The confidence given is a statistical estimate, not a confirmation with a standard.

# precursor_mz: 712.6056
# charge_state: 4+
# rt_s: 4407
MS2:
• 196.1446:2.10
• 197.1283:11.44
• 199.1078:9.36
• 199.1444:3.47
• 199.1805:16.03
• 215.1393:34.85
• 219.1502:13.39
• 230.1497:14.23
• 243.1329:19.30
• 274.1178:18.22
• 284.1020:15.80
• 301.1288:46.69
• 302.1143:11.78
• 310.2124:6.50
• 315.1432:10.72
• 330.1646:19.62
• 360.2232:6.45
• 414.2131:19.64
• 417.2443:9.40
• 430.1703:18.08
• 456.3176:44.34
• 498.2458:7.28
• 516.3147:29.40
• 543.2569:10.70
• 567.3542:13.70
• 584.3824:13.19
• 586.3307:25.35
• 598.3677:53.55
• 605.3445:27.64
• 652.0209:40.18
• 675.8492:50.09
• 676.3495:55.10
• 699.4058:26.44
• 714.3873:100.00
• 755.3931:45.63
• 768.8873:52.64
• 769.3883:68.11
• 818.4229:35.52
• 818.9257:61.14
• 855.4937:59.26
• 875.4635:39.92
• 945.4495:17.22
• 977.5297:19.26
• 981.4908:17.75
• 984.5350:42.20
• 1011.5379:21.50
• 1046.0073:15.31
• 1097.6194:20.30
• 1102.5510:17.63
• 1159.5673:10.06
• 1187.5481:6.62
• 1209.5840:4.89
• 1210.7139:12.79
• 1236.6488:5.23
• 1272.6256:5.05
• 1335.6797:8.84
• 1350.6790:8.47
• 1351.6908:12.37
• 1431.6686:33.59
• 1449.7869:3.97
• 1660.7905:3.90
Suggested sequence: TLDWQLETSITKPFDECGGTTHVLR
Posterior probability: 90%
Chemical formula: C125H195N33O41S | Monoisotopic mass: 2846.3909 Da | Precursor error: +0.8 ppm | Matched intensity: 11% | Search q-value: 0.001 | Protein match: Protein HIRA (Hira, Q61666) | Position in protein: 203-227 | Protein's organism: Mus musculus
Annotation: 1187.5481 is y11+; 1431.6686 is y13+; 1660.7905 is y15+; 981.4908 is y18++; 1046.0073 is y19++; 1102.5510 is y20++; 215.1393 is b2+; 330.1646 is b3+; 197.1283 is b2-H2O+
Likely also present: YHIEVNRVPAGNWVLIEGVDQPIVK (4+, m/z 712.14): 301.1288 is b2+; 414.2131 is b3+; 456.3176 is y4+; 543.2569 is b4+; 699.4058 is y6+; 855.4937 is y8+; 984.5350 is y9+; 1011.5379 is b8+; 1097.6194 is y10+; 1236.6488 is b11+

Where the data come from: In terms of species, the sample is from Mus musculus. The sample: material: nuclear extract; extract: GFP-trap immunoprecipitate. Digestion of the proteins employed trypsin. Data were collected with HCD fragmentation on Q Exactive HF-X.